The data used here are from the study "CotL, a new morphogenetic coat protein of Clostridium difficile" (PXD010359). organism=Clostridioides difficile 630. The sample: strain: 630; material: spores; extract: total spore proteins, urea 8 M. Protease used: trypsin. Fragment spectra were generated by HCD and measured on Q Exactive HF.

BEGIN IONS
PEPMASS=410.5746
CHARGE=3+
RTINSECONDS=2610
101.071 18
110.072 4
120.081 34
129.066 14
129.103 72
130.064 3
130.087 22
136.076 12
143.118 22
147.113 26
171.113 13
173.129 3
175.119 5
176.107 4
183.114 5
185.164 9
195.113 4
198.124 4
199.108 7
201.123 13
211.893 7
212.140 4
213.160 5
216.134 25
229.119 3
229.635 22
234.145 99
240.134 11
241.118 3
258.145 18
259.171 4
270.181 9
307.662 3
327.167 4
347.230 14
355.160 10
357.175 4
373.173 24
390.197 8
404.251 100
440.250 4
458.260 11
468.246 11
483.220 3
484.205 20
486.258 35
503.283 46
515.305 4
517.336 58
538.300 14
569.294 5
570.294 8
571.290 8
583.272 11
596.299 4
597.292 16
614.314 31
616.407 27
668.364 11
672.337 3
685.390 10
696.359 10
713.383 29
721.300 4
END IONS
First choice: KEDIQVIGISK [0.99]
Formula: C54H96N14O18
Monoisotopic mass: 1228.7027 Da
Error: -0.6 ppm
Bonds covered: 9 of 10
Measured neutral mass: 1228.702 Da
Order taken from the database: K1-E2
Marked peaks:
imm. Q: 101.071
y1-H2O: 129.103
y1-NH3: 130.087
internal IG-CO: 143.118
y1: 147.113
internal IG: 171.113
internal IS-CO: 173.129
internal IS-H2O: 183.114
internal VI-CO: 185.164
internal IS: 201.123
internal VI: 213.160
y2-H2O: 216.134
internal DI: 229.119
y2: 234.145
b2-H2O: 240.134
b2-NH3: 241.118
b2: 258.145
y5++: 259.171
internal VIG: 270.181
b5++: 307.662
y3: 347.230
b3-H2O: 355.160
internal DIQ: 357.175
b3: 373.173
y4: 404.251
a4: 458.260
b4-H2O: 468.246
b4: 486.258
y5: 517.336
b5-H2O: 596.299
b5-NH3: 597.292
b5: 614.314
y6: 616.407
a6: 685.390
b6-NH3: 696.359
b6: 713.383